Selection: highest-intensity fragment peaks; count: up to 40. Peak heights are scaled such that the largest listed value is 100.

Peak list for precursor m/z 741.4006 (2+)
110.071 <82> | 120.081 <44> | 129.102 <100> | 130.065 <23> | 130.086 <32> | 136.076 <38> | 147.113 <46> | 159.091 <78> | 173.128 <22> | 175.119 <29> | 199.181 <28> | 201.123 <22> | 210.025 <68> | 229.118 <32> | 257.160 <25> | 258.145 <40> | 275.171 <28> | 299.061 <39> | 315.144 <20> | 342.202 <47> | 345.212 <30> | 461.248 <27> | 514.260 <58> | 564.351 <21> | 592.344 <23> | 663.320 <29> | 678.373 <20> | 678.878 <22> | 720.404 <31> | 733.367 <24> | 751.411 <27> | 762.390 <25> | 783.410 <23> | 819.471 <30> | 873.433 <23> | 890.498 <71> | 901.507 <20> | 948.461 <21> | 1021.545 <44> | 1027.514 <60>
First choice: LDILHQVAMWQK
P(correct): 99%
Alternative assignments: -
Modifications: none; Formula: C68H108N18O17S; Monoisotopic mass: 1480.7861 Da; Precursor error: +0.4 ppm; Share of listed intensity explained: 67%; Cleavages seen: 10 of 11; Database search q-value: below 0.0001; From protein: Large ribosomal subunit protein uL4m (MRPL4, Q9BYD3); Protein positions: 93-104; Protein's organism: Homo sapiens; Observed mass: 1480.787 Da
Matched peaks: 110.071: Imm-H | 129.102: y1-H2O | 130.086: y1-NH3 | 147.113: y1 | 159.091: Imm-W | 201.123: a2 | 229.118: b2 | 257.160: y2-H2O | 258.145: y2-NH3 | 275.171: y2 | 315.144: WQ internal | 342.202: b3 | 461.248: y3 | 514.260: y8^2 | 564.351: a5 | 592.344: b5 | 663.320: y5 | 720.404: b6 | 762.390: y6 | 819.471: b7 | 873.433: y7-NH3 | 890.498: b8 | 1021.545: b9 | 1027.514: y8

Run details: The study covers Homo sapiens and Mus musculus. Enzymatic digestion was performed using trypsin. Recorded on Q Exactive.